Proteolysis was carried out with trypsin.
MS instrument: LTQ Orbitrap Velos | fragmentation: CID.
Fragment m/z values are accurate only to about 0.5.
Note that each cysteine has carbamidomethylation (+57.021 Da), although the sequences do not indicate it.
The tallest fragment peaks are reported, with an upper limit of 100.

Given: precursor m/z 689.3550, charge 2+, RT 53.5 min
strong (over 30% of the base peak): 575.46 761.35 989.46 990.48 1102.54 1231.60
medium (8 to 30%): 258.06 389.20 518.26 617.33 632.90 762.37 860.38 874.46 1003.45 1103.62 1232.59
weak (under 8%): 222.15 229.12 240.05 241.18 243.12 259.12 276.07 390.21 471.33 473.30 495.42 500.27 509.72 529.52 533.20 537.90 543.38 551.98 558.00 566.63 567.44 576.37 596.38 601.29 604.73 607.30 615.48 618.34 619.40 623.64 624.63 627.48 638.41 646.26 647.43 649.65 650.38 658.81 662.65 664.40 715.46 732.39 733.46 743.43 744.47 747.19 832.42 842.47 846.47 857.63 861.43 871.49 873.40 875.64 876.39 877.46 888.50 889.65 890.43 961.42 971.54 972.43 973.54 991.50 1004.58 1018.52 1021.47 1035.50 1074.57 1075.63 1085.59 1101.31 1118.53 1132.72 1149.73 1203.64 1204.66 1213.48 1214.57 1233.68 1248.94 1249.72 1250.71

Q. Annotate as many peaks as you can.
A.
  229.12 b2
  258.06 y2-18
  276.07 y2
  389.20 y3
  390.21 y3+i
  500.27 y4-18
  518.26 y4
  575.46 y9^2
  617.33 y5
  632.90 y10^2
  646.26 b5
  647.43 b5+i
  732.39 y6
  733.46 y6+i
  761.35 b6
  762.37 b6+i
  832.42 a7
  860.38 b7
  861.43 b7+i
  871.49 y7-17
  888.50 y7
  961.42 a8
  972.43 b8-17
  989.46 b8
  990.48 b8+i
  1035.50 y8
  1074.57 a9
  1085.59 b9-17
  1102.54 b9
  1103.62 b9+i
  1231.60 b10
  1232.59 b10+i

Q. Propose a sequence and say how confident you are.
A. LDNFRDVEIEK (99%)

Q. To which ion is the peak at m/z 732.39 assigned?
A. You are looking at y6 at m/z 732.39, which corresponds to the last 6 residues (DVEIEK), charge 1+.

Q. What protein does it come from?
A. Uncharacterized protein (mhp493, Q600G2, Mesomycoplasma hyopneumoniae), residues 483 to 493.